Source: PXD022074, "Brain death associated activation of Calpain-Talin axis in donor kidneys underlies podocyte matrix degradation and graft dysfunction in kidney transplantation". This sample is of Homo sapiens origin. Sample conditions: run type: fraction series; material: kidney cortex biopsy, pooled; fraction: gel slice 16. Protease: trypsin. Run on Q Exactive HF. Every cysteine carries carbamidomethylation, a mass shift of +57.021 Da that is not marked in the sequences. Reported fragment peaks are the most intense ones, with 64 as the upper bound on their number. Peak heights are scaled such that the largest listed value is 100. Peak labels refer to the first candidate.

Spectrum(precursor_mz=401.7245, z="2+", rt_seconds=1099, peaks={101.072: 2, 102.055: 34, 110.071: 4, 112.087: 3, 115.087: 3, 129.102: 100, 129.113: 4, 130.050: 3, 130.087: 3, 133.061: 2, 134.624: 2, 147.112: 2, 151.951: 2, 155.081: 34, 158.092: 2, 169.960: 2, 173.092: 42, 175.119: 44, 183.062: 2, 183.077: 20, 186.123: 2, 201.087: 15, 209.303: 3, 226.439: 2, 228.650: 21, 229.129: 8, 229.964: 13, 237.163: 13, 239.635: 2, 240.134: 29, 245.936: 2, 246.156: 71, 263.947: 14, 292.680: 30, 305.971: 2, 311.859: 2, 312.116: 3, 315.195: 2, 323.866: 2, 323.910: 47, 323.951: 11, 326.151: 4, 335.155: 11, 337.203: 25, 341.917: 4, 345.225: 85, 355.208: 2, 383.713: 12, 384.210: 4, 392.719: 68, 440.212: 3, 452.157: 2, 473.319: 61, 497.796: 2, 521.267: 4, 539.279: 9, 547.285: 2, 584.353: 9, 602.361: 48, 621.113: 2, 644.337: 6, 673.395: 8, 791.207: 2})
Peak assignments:
a1	102.055
imm(R-NH3)	112.087
imm(R)	129.113
y1-NH3	158.092
a2	173.092
y1	175.119
b2-H2O	183.077
b2	201.087
y4-NH3++	228.650
y2-NH3	229.129
y4++	237.163
y2	246.156
y5-H2O++	292.680
b3-H2O	312.116
y6++	337.203
y3	345.225
parent-H2O++	392.719
b4-H2O	440.212
y4	473.319
b5-H2O	539.279
y5-H2O	584.353
y5	602.361
y6	673.395
Sequence: EAEKVAR, near certain, 99%
Precursor mass error: -0.0 ppm; Bond coverage: 6 of 6; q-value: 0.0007; From protein: Farnesyl pyrophosphate synthase (FDPS, P14324); Location: 360-366; Precursor neutral mass: 801.434 Da; Order taken from the database: none